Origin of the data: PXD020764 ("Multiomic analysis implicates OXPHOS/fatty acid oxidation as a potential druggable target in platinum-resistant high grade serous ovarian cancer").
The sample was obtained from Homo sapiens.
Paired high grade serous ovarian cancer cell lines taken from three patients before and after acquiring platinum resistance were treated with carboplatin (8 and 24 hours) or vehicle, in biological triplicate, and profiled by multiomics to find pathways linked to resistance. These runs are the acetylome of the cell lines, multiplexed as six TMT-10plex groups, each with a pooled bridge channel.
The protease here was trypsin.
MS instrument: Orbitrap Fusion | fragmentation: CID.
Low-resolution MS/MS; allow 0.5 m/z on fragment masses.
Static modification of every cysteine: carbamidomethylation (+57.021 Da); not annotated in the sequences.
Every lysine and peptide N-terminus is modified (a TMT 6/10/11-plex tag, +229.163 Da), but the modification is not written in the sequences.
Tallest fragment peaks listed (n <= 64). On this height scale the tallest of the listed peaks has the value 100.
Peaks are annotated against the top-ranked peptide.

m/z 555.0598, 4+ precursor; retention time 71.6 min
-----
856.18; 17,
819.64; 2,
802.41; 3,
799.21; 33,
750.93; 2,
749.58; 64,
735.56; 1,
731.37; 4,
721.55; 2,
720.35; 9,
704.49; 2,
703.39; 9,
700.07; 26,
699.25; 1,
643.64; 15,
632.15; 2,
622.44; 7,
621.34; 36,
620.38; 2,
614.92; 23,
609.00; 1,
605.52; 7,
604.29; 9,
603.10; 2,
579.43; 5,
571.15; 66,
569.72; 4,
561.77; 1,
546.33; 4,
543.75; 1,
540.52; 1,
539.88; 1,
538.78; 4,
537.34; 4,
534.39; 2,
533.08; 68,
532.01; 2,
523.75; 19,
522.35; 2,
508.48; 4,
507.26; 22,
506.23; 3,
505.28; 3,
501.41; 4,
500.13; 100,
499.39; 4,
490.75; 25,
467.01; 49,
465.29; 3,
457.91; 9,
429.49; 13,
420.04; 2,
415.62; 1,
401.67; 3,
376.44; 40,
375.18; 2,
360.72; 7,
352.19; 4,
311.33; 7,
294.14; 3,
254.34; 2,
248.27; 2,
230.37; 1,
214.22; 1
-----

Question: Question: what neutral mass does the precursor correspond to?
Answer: Neutral mass: 2216.210 Da; formula: (m/z − 1.00728) × 4.

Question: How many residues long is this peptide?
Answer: The peptide is 13 residues long.

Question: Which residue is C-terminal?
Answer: The residue is lysine (K).

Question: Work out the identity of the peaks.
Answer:
376.44  y1
507.26  y2
621.34  y3
311.33  y3^2
720.35  y4
360.72  y4^2
467.01  y6^2
501.41  b5^2
569.72  b6^2
643.64  b7^2
429.49  b7^3
700.07  b8^2
749.58  b9^2
500.13  b9^3
799.21  b10^2
533.08  b10^3
856.18  b11^2
571.15  b11^3
614.92  b12^3
604.29  y3-NH3
703.39  y4-NH3
802.41  y5-NH3
622.44  y3+i
704.49  y4-NH3+i
721.55  y4+i

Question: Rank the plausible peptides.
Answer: YREWHHFLVVNMK
Estimated confidence: 99%
Runners-up: n/a

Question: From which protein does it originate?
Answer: Phosphatidylethanolamine-binding protein 1 (PEBP1, P30086), residues 81 to 93.

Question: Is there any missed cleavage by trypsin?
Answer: Missed sites: 1, after R2.